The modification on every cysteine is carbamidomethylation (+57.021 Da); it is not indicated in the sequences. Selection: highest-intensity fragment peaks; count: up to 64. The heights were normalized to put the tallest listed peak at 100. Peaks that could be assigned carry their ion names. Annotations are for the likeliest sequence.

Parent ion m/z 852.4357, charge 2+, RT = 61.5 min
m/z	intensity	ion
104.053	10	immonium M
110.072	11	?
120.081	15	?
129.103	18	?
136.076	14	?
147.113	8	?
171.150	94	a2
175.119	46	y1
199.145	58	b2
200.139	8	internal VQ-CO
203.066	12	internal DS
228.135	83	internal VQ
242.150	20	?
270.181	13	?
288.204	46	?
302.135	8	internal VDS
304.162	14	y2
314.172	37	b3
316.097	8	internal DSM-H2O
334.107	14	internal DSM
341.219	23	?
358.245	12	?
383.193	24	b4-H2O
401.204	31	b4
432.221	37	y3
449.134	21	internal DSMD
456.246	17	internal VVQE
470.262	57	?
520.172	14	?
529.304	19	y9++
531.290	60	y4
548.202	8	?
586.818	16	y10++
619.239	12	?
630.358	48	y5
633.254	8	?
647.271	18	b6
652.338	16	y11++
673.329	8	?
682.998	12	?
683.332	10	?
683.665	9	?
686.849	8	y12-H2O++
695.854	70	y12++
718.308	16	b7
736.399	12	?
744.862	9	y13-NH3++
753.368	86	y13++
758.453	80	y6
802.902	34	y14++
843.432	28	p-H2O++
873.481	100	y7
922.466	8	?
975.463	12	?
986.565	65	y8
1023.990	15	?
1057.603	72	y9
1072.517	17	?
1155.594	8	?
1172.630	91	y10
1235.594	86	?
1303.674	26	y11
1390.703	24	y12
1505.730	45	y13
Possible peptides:
* VVDSMDALDKVVQER	very strong, 99%
Molecular formula: C71H122N20O26S
Monoisotopic mass: 1702.8560 Da
Matched intensity: 75%
Bond coverage: 14 of 14
Stretches of unproven order: none

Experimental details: Sample: Homo sapiens. Recorded for this sample: material: kidney tissue; method: LC-MS/MS, Q Exactive HF. The sample was digested using trypsin. The fragmentation method was HCD.